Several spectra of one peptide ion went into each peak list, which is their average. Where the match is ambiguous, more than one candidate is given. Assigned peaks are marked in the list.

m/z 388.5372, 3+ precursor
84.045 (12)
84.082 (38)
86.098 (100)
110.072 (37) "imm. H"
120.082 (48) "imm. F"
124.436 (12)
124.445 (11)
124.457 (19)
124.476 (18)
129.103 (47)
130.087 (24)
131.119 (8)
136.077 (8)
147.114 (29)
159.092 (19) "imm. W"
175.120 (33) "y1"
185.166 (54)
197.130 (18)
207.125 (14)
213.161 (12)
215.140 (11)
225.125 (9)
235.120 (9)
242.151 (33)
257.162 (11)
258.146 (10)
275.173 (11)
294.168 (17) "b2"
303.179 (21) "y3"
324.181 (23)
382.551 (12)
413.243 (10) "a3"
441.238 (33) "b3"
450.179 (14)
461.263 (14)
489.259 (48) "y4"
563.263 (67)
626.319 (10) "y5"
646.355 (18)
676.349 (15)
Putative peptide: RHFPHWGAR - 99%
Intensity explained: 29% | Cleavages seen: 6 of 8 | Organism: Escherichia coli

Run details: The biological material was derived from Escherichia coli. Fragment ions were generated by HCD.